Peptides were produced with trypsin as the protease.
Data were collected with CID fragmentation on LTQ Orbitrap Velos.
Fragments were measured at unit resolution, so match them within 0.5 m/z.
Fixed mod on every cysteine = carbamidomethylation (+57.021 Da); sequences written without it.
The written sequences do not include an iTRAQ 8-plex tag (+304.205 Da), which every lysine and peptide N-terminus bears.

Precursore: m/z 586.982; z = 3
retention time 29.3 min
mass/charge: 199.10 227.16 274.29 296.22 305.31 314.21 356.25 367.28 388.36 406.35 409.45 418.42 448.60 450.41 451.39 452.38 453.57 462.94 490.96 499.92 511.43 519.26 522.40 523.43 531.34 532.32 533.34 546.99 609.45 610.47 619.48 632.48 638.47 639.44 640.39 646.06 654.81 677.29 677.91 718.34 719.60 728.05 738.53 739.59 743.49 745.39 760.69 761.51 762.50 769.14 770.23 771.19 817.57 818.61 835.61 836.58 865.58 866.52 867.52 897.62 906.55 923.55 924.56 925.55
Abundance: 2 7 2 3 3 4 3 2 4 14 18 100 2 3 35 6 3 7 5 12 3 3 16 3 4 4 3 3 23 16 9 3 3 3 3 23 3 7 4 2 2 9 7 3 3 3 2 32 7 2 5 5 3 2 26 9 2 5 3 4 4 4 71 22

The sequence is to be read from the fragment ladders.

Neutral precursor mass: 1757.924 Da, from m/z 586.982 at charge 3+.

Beginning at water plus a proton (19.018), read the y ions from the C-terminus:
y1 451.39: +432.37 = K(+304.21)
y2 522.40: +71.01 = A
y3 609.45: +87.05 = S
y4 738.53: +129.08 = E
y5 835.61: +97.08 = P
Between the last y ion and the whole peptide (MH+): 923.32 = an unassigned stretch

Reading the b ions from the N-terminus, with a proton (1.007) as the start:
b1 406.35: +405.34 = T with the terminal +304.21
b3 632.48: +226.13 = perhaps E + P, or L/I + L/I (order unknown)
b4 761.51: +129.03 = E
b5 924.56: +163.05 = Y

Putting the steps together: T[226.13]EYPESAK. This is not a full sequence.

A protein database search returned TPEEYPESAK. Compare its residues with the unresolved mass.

- PE: calculated 226.095, observed 226.13
The peptide's calculated mass is 1757.930 Da.

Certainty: 0.99
Annotated peaks: 451.39 y(1), 522.40 y(2), 609.45 y(3), 738.53 y(4), 835.61 y(5), 418.42 y(5)^2+, 499.92 y(6)^2+, 406.35 b(1), 632.48 b(3), 761.51 b(4), 924.56 b(5), 619.48 b(8)^2+, 409.45 y(5)-H2O^2+, 743.49 b(4)-H2O, 906.55 b(5)-H2O, 646.06 b(9)-H2O^2+, 452.38 y(1) isotope, 523.43 y(2) isotope, 739.59 y(4) isotope, 762.50 b(4) isotope, 836.58 y(5) isotope, 925.55 b(5) isotope